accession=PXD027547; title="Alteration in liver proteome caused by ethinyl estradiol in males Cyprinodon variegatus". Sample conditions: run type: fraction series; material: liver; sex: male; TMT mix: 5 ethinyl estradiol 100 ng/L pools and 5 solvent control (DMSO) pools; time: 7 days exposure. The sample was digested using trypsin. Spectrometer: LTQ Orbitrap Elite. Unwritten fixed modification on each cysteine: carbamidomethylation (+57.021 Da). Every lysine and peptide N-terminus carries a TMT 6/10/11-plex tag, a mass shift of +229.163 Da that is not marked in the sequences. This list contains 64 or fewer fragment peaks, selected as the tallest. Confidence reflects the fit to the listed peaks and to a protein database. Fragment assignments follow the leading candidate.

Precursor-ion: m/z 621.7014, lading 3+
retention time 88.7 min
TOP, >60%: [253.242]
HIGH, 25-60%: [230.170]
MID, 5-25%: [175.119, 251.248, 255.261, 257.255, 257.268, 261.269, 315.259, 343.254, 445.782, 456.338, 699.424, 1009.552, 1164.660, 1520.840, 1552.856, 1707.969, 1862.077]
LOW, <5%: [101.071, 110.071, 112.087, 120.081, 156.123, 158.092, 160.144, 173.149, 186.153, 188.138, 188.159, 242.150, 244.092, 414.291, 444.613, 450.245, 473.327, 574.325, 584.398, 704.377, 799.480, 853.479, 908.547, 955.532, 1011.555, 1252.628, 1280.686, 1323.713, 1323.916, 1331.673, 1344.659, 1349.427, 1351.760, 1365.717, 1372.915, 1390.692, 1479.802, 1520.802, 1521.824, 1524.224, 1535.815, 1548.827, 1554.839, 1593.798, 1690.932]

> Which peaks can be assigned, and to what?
{"175.119": "y1", "450.245": "y4", "908.547": "y6", "1164.660": "y8", "704.377": "y10^2+", "1520.840": "y11", "343.254": "b1", "456.338": "b2", "584.398": "b3", "699.424": "b4", "955.532": "b6", "158.092": "y1-17", "574.325": "y8-17^2+", "315.259": "a1", "101.071": "imm(Q)", "112.087": "imm(R-17)", "120.081": "imm(F)", "230.170": "intact tag"}

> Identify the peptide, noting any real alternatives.
* ILQDQQTKFGAR	almost certain, 99%